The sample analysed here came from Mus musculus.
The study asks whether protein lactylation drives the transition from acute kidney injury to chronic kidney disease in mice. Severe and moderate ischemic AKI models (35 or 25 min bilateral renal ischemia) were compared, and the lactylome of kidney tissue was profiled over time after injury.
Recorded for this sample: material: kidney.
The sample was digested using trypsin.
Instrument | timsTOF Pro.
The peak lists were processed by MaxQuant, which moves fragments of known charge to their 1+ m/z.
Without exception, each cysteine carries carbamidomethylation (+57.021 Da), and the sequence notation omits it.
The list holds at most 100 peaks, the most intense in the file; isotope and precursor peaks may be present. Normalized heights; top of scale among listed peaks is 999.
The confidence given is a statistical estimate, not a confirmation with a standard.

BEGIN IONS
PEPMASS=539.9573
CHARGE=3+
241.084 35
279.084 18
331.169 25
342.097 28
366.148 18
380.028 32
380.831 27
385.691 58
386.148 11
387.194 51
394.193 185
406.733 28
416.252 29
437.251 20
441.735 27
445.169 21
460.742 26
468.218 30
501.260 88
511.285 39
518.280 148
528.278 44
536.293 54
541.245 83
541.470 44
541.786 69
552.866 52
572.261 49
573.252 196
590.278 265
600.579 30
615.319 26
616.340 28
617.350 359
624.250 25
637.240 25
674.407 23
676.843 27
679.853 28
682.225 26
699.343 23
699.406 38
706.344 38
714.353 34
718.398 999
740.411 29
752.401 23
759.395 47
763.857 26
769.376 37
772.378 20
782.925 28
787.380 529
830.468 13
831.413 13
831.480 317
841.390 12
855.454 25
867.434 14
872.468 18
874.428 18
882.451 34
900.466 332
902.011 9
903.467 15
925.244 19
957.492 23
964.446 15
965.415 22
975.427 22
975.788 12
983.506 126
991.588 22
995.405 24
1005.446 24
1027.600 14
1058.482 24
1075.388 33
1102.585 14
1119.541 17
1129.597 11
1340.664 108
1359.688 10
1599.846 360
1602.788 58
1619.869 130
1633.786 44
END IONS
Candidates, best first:
#1 KEEGEK[hydroxyisobutyryl]LTVEELK [0.90]
Molecular formula: C70H120N16O27; Mass error: -0.5 ppm; Bond coverage: 7 of 12; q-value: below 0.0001; Source protein: Organic anion transporter 3 (Slc22a8, O88909); Position in protein: 286-298; Protein's organism: Mus musculus; Precursor neutral mass: 1616.850 Da
Peak assignments: 518.280 y4, 617.350 y5 +V, 718.398 y6 +T, 831.480 y7 +L, 616.340 y10++ +GEK[hydroxyisobutyryl], 387.194 b3 +KEE, 573.252 b5 +GE, 787.380 b6 +K[hydroxyisobutyryl], 394.193 b6++, 900.466 b7 +L, 501.260 b8++ +T, 615.319 b10++ +VE, 1027.600 y8-H2O, 769.376 b6-H2O, 882.451 b7-H2O, 441.735 b7-H2O++, 983.506 b8-H2O, 541.786 b9-H2O++, 1340.664 b11-H2O, 872.468 a7